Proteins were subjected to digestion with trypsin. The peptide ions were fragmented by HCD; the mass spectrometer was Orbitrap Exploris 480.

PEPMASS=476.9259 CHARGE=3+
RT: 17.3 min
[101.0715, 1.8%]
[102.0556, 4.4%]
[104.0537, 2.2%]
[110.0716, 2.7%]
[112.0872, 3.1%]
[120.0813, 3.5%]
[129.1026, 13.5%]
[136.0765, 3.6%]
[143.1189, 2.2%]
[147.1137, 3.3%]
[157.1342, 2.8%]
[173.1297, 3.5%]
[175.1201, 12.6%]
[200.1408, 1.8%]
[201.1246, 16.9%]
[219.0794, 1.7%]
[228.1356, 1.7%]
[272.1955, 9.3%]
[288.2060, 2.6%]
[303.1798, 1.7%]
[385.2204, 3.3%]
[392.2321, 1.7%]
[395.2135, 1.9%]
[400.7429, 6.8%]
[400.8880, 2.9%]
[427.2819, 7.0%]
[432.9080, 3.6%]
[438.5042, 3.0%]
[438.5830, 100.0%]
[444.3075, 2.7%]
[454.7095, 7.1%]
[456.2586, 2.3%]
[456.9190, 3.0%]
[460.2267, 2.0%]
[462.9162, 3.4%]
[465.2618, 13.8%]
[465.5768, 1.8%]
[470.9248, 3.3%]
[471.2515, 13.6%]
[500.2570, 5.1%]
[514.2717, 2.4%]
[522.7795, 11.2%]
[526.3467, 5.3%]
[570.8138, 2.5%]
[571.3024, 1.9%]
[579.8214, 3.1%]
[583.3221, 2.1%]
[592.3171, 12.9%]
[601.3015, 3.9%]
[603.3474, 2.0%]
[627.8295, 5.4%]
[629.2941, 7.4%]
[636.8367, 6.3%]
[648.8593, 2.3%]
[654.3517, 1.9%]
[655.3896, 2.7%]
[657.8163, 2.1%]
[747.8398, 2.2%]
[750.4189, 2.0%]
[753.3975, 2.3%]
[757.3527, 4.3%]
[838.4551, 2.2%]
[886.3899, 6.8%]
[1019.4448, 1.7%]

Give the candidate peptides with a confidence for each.
* DLRDEQEVLRR, 0.99

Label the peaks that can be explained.
101.07 immonium Q, 102.06 immonium E, 112.09 immonium R-17, 175.12 y1, 201.12 a2, 272.20 y4^2, 385.22 b3, 392.23 y6-17^2, 400.74 y6^2, 400.89 y9^3, 427.28 y3-17, 438.58 y10^3, 444.31 y3, 456.26 y7-18^2, 465.26 y7^2, 470.92 precursor-18^3, 471.25 precursor-17^3, 522.78 y8^2, 526.35 y4-17, 592.32 y9-17^2, 601.30 a5, 627.83 b10^2, 629.29 b5, 648.86 y10-17^2, 655.39 y5-17, 757.35 b6, 886.39 b7